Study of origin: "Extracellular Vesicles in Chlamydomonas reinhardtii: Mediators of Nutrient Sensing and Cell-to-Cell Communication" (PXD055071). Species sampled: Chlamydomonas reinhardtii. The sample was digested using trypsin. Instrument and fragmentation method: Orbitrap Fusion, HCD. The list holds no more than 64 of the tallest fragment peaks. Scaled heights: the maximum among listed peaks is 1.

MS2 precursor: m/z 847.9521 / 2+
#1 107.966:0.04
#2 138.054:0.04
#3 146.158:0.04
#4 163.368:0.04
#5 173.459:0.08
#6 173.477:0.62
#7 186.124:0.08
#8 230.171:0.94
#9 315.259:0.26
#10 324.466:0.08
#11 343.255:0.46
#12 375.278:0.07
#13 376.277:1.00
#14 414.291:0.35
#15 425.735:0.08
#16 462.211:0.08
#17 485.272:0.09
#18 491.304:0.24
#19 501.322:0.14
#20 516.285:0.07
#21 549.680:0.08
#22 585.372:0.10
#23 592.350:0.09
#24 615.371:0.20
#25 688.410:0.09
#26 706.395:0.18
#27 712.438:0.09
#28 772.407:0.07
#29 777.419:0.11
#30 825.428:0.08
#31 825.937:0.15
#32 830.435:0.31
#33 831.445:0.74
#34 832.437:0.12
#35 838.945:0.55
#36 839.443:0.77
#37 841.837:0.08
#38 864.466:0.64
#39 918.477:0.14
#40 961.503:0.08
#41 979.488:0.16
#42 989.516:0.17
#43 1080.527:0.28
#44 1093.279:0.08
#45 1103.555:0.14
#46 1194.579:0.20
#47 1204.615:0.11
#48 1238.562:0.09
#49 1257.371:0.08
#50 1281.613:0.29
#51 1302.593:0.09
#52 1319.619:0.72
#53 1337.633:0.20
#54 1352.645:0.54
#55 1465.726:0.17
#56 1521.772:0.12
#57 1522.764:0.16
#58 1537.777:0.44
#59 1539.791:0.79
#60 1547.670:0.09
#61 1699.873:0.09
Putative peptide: [TMT6plex]-LASNTDSANTDK[TMT6plex]
Estimated confidence: 99%
Chemical formula: C64[13C]8H121N17[15N]2O27
Precursor mass error: +0.5 ppm
Cleavages seen: 11 of 11
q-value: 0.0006
Neutral mass: 1693.890 Da
Termini: one end was not made by the enzyme
Order not shown by the fragments: none
Peak identities:
#1 107.966:0.04 "?"
#2 138.054:0.04 "?"
#3 146.158:0.04 "?"
#4 163.368:0.04 "?"
#5 173.459:0.08 "?"
#6 173.477:0.62 "?"
#7 186.124:0.08 "?"
#8 230.171:0.94 "tag ion"
#9 315.259:0.26 "a(1)"
#10 324.466:0.08 "?"
#11 343.255:0.46 "b(1)"
#12 375.278:0.07 "?"
#13 376.277:1.00 "y(1)"
#14 414.291:0.35 "b(2)"
#15 425.735:0.08 "?"
#16 462.211:0.08 "?"
#17 485.272:0.09 "?"
#18 491.304:0.24 "y(2)"
#19 501.322:0.14 "b(3)"
#20 516.285:0.07 "?"
#21 549.680:0.08 "?"
#22 585.372:0.10 "?"
#23 592.350:0.09 "y(3)"
#24 615.371:0.20 "b(4)"
#25 688.410:0.09 "?"
#26 706.395:0.18 "y(4)"
#27 712.438:0.09 "?"
#28 772.407:0.07 "?"
#29 777.419:0.11 "y(5)"
#30 825.428:0.08 "?"
#31 825.937:0.15 "?"
#32 830.435:0.31 "?"
#33 831.445:0.74 "b(6)"
#34 832.437:0.12 "?"
#35 838.945:0.55 "precursor-H2O^2+"
#36 839.443:0.77 "precursor-NH3^2+"
#37 841.837:0.08 "?"
#38 864.466:0.64 "y(6)"
#39 918.477:0.14 "b(7)"
#40 961.503:0.08 "?"
#41 979.488:0.16 "y(7)"
#42 989.516:0.17 "b(8)"
#43 1080.527:0.28 "y(8)"
#44 1093.279:0.08 "?"
#45 1103.555:0.14 "b(9)"
#46 1194.579:0.20 "y(9)"
#47 1204.615:0.11 "b(10)"
#48 1238.562:0.09 "?"
#49 1257.371:0.08 "?"
#50 1281.613:0.29 "y(10)"
#51 1302.593:0.09 "b(11)-NH3"
#52 1319.619:0.72 "b(11)"
#53 1337.633:0.20 "?"
#54 1352.645:0.54 "y(11)"
#55 1465.726:0.17 "?"
#56 1521.772:0.12 "?"
#57 1522.764:0.16 "?"
#58 1537.777:0.44 "?"
#59 1539.791:0.79 "?"
#60 1547.670:0.09 "?"
#61 1699.873:0.09 "?"